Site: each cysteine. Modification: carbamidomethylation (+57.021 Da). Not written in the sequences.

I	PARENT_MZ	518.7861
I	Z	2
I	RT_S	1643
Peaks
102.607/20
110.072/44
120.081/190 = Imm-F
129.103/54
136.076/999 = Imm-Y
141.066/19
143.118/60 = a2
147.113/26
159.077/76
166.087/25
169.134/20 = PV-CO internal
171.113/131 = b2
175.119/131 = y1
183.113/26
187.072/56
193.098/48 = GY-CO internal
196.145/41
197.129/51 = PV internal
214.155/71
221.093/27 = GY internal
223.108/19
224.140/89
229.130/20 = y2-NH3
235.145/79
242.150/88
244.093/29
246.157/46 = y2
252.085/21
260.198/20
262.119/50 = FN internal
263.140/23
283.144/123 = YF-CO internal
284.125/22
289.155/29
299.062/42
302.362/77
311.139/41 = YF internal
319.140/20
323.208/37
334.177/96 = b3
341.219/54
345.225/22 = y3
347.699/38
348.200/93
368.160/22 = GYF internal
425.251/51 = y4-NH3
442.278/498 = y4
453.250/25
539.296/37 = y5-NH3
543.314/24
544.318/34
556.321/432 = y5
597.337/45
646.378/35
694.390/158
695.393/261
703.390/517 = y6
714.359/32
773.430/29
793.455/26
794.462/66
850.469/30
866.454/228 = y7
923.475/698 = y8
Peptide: IGYFNPVAR 99%
Mods: none
Chemical formula: C49H73N13O12
Matched intensity: 69%
Backbone bonds with an ion: 8 of 8
Species: Legionella pneumophila
Neutral mass: 1035.558 Da
Residues the ladder does not order: none

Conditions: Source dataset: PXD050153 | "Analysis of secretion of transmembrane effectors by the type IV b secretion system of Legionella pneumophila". The analysed material came from Legionella pneumophila. enzyme=trypsin. Tandem mass spectra were obtained on Q Exactive by means of HCD fragmentation.